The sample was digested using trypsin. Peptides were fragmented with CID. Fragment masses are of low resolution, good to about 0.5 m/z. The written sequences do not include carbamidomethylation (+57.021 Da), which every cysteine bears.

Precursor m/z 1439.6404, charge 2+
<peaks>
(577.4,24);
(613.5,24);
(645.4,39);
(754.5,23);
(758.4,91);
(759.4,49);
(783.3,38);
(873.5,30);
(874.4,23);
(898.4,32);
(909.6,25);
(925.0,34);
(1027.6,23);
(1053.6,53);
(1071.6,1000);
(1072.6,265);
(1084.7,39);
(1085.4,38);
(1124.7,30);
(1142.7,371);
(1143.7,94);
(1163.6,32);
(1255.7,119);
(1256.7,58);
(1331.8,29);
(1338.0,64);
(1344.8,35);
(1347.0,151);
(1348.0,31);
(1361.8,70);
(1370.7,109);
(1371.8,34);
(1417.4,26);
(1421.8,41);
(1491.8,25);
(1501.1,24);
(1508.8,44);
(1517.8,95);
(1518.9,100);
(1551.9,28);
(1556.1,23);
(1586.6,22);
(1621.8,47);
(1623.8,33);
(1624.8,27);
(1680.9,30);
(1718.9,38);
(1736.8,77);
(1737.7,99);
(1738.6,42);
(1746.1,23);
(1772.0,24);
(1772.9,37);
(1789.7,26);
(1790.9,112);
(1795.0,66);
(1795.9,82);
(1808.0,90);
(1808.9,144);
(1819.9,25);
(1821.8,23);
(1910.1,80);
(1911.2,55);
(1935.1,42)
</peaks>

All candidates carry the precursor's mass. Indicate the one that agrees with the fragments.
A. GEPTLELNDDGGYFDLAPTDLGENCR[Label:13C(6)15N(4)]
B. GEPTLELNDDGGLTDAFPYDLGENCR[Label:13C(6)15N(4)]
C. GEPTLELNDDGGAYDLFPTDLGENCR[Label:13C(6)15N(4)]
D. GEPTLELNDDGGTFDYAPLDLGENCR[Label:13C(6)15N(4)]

A, i.e. GEPTLELNDDGGYFDLAPTDLGENCR[Label:13C(6)15N(4)].

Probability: 99%
Peak assignments:
- 645.4: y(5)
- 758.4: y(6)
- 873.5: y(7)
- 1071.6: y(9)
- 1142.7: y(10)
- 1255.7: y(11)
- 1370.7: y(12)
- 1517.8: y(13)
- 1680.9: y(14)
- 1737.7: y(15)
- 1795.0: y(16)
- 1910.1: y(17)
- 1347.0: y(24) 2+
- 1084.7: b(10)
- 1361.8: b(13)
- 1508.8: b(14)
- 1623.8: b(15)
- 1736.8: b(16)
- 1808.0: b(17)
- 1053.6: y(9)-H2O
- 1344.8: b(13)-NH3
- 1491.8: b(14)-NH3
- 1718.9: b(16)-H2O
- 1790.9: b(17)-NH3
- 759.4: y(6) isotope
- 1072.6: y(9) isotope
- 1143.7: y(10) isotope
- 1256.7: y(11) isotope
- 1371.8: y(12) isotope
- 1518.9: y(13) isotope
- 1624.8: b(15) isotope
- 1738.6: y(15) isotope
- 1795.9: y(16) isotope
- 1911.2: y(17) isotope